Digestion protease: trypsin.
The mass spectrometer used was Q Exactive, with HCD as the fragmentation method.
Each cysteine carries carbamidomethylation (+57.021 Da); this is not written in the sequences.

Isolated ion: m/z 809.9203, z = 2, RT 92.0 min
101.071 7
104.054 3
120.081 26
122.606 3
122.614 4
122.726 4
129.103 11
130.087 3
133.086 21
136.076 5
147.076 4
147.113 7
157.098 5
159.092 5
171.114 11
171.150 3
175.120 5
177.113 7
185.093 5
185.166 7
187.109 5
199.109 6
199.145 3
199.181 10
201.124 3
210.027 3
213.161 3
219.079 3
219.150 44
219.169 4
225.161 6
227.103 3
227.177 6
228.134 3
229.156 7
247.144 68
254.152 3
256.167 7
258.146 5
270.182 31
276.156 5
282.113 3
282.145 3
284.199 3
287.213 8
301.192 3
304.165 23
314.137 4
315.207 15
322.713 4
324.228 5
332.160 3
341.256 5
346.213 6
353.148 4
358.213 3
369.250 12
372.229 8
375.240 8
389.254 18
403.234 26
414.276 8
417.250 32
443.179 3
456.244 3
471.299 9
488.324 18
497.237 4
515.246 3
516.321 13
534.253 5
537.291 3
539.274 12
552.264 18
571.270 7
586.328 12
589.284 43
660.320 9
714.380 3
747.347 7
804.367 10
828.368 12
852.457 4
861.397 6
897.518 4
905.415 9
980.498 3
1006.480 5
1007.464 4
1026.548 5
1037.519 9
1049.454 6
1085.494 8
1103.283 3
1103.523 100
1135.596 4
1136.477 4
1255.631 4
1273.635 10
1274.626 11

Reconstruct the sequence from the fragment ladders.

The precursor, m/z 809.9203 with charge state 2+, has neutral mass 1617.826 Da.

From the C-terminus, the y series, with water plus one proton (19.018) as its origin:
y1 147.113: +128.095 = K
y2 276.156: +129.043 = E
y(n) 589.284: +313.128 = a gap, left open
y(n) 660.320: +71.036 = A
y(n) 747.347: +87.027 = S
y(n) 804.367: +57.020 = G
y(n) 905.415: +101.048 = T
y(n) 1006.480: +101.065 = T
y(n) 1103.523: +97.043 = P
y(n) 1273.635: +170.112 = maybe A + V, or G + L/I; order not shown
Step from the final y ion to the whole peptide (MH+): 345.20 = a gap, left open

From the N-terminus, the b series, with one proton (1.007) as its origin:
b2 247.144: +246.137 = maybe F + V; order not shown
b3 346.213: +99.069 = V
b4 403.234: +57.021 = G
b5 516.321: +113.087 = L/I

Putting the steps together: <246.137>VGLPTTGSA<313.128>EK. This is not a full sequence. L is written for L/I.

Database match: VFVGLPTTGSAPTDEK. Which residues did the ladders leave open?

246.137: VF, 246.137 by calculation
313.128: PTD, 313.127 by calculation
Calculated mass 1617.825 Da; observed 1617.826 Da.

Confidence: 0.99
Assigned peaks: 1103.523 y11, 247.144 b2, 219.150 a2, 589.284 y5, 417.250 FVGL internal, 270.182 VGL internal, 120.081 immonium F, 403.234 b4, 304.165 FVG internal, 552.264 y11(2+), 488.324 a5, 516.321 b5, 171.114 GL internal, 129.103 y1-H2O, 1273.635 y13, 804.367 y8, 905.415 y9, 660.320 y6, 375.240 a4, 147.113 y1, 571.270 y5-H2O, 747.347 y7, 346.213 b3, 199.109 PT internal, 276.156 y2, 1006.480 y10, 157.098 VG internal, 258.146 y2-H2O, 314.137 PTD internal, 1255.631 y13-H2O, 130.087 y1-NH3, 443.179 PTDE internal, 515.246 PTTGSA internal